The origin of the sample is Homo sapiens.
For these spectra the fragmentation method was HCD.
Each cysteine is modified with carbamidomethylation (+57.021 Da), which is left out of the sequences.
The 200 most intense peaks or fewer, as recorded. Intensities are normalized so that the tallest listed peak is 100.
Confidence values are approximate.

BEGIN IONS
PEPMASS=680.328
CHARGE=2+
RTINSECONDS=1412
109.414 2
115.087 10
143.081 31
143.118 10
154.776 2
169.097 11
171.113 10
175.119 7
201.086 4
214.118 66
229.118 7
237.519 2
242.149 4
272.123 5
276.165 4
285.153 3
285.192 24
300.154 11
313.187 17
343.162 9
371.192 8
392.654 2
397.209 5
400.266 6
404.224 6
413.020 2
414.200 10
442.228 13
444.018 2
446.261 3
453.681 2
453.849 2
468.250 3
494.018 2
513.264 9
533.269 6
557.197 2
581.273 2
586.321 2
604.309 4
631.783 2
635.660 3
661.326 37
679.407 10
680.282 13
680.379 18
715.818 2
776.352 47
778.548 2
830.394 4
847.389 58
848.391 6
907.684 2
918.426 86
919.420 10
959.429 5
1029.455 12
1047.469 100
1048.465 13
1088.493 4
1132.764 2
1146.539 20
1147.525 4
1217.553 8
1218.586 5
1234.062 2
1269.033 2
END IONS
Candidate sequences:
1. AAAVEAAN[Deamidated]GAEQTR (confidence 0.99)
Calculated mass: 1358.6426 Da
Share of listed intensity explained: 79%
Protein: Smoothelin (SMTN, P53814)
Location: 554-567
Protein's organism: Homo sapiens
Observed mass: 1358.641 Da
Matched peaks: 1047.469 is y10 | 918.426 is y9 | 214.118 is b3 | 847.389 is y8 | 776.352 is y7 | 661.326 is y6 | 143.081 is b2 | 285.192 is a4 | 1146.539 is y11 | 313.187 is b4 | 442.228 is b5 | 1048.465 is y10 isotope | 1029.455 is y10-H2O | 300.154 is AVE internal | 143.118 is AV-CO internal | 115.087 is a2 | 171.113 is AV internal | 513.264 is b6 | 371.192 is AAVE internal | 175.119 is y1 | 229.118 is VE internal | 533.269 is y4 | 404.224 is y3 | 848.391 is y8 isotope | 272.123 is EAA internal | 276.165 is y2 | 242.149 is AAV internal | 201.086 is EA internal | 604.309 is y5